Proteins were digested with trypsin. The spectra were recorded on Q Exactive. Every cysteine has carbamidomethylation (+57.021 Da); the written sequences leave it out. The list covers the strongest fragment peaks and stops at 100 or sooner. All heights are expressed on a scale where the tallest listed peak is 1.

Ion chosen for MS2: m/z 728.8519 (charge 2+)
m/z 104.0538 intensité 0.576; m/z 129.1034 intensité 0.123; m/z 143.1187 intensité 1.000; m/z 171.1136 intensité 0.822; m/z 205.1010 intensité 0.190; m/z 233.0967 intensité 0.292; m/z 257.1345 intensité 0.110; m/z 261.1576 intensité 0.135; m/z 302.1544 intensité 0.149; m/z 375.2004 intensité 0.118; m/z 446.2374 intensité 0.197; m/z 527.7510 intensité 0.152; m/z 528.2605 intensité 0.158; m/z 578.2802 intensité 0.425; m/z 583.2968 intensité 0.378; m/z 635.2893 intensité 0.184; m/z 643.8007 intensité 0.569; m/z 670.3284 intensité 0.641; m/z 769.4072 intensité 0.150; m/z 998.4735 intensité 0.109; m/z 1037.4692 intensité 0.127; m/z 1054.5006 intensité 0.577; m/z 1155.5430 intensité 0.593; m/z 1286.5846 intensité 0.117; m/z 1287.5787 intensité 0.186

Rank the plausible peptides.
AVMTGNNVSHANNK
Certainty: firm, 99%
Not ruled out: none

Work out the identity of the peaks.
143.1187 -> a2, 171.1136 -> b2, 670.3284 -> y6, 1155.5430 -> y11, 1054.5006 -> y10, 104.0538 -> imm(M), 643.8007 -> y12++, 578.2802 -> y11++, 583.2968 -> y5, 233.0967 -> int MT, 446.2374 -> y4, 205.1010 -> int MT-CO, 635.2893 -> y12-NH3++, 527.7510 -> y10++, 302.1544 -> b3, 261.1576 -> y2, 1037.4692 -> y10-NH3, 129.1034 -> y1-H2O, 375.2004 -> y3, 1286.5846 -> y12

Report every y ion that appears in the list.
y2, y3, y4, y5, y6, y10, y11 and y12.